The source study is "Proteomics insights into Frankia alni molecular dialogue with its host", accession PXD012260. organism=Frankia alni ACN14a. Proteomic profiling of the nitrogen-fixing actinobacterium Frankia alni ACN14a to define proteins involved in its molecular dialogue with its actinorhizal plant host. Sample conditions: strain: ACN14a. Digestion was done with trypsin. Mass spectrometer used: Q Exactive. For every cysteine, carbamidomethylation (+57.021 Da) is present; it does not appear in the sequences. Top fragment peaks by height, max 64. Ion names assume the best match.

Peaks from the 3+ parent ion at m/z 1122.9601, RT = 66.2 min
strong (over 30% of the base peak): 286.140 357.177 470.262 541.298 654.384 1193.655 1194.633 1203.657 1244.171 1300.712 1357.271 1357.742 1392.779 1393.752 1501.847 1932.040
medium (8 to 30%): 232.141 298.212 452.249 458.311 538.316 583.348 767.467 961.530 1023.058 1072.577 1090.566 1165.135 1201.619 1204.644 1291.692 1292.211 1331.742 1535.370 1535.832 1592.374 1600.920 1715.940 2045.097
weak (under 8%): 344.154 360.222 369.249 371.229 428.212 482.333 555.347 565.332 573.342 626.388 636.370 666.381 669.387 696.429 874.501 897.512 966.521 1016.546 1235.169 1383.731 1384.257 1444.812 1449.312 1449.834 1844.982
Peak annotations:
y2 +GR 232.141
y4 +LL 458.311
y5 +D 573.342
y8 +TSL 874.501
y9 +S 961.530
y10 +E 1090.566
y11 +L 1203.657
y12 +K 1331.742
y12^2 666.381
y13 +L 1444.812
y14 +G 1501.847
y15 +V 1600.920
y16 +D 1715.940
y17 +E 1844.982
y18 +S 1932.040
y18^2 966.521
y19 +I 2045.097
y19^2 1023.058
y20^2 +V 1072.577
y22^2 +GQ 1165.135
y23^2 +G 1193.655
y24^2 +T 1244.171
y25^2 +L 1300.712
y26^2 +I 1357.271
y27^2 +A 1392.779
y28^2 +I 1449.312
b3 +AIL 298.212
b5 +GD 470.262
b6 +I 583.348
b7 +A 654.384
b8 +I 767.467
y6-NH3 669.387
y24-H2O^2 1235.169
y25-H2O^2 1291.692
y25-NH3^2 1292.211
y27-NH3^2 1384.257
b5-H2O 452.249
b6-H2O 565.332
b7-H2O 636.370
a6 555.347
a7 626.388
int(LGD) 286.140
int(GDIA) 357.177
int(KLE) 371.229
Rank 1: AILGDIAILTGGQVISEDVGLKLESTSLDLLGR [99%]
Theoretical neutral mass: 3365.8658 Da
Precursor mass error: -2.2 ppm
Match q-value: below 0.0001
Stretches of unproven order: A1-L3, G4-D5, G12-Q13, T26-L28, G32-R33